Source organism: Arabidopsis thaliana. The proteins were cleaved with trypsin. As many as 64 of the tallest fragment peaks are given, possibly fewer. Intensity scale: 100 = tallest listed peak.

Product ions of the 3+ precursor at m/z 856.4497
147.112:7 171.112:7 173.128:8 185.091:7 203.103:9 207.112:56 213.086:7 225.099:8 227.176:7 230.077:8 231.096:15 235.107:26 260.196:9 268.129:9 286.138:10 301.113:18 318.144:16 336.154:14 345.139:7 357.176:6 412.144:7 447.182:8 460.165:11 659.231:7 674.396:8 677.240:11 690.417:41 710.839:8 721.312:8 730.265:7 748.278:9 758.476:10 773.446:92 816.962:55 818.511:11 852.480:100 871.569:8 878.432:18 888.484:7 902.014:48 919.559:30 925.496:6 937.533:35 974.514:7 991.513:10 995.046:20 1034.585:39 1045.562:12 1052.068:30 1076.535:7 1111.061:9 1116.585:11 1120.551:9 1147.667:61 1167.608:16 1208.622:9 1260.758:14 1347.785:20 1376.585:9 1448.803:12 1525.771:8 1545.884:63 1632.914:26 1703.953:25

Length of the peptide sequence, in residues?
24 residues long.

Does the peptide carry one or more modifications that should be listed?
No, nothing to report.

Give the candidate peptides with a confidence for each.
- SFTENDAVASPTSILDTKPFSVLK 0.99

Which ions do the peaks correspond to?
| m/z | ion |
|---|---|
| 147.112 | y1 |
| 171.112 | int AV |
| 185.091 | int SP |
| 203.103 | int TE-CO |
| 207.112 | a2 |
| 213.086 | int TE-H2O |
| 227.176 | int IL |
| 230.077 | int ND |
| 231.096 | int TE |
| 235.107 | b2 |
| 260.196 | y2 |
| 286.138 | int DAV |
| 301.113 | int NDA |
| 318.144 | b3-H2O |
| 336.154 | b3 |
| 345.139 | int TEN |
| 357.176 | int DAVA |
| 447.182 | b4-H2O |
| 460.165 | int TEND |
| 674.396 | y12^2 |
| 677.240 | b6-NH3 |
| 690.417 | y6 |
| 748.278 | b7-NH3 |
| 773.446 | y14^2 |
| 816.962 | y15^2 |
| 818.511 | y7 |
| 852.480 | y16^2 |
| 902.014 | y17^2 |
| 919.559 | y8 |
| 937.533 | y18^2 |
| 995.046 | y19^2 |
| 1034.585 | y9 |
| 1052.068 | y20^2 |
| 1116.585 | y21^2 |
| 1147.667 | y10 |
| 1260.758 | y11 |
| 1347.785 | y12 |
| 1545.884 | y14 |
| 1632.914 | y15 |
| 1703.953 | y16 |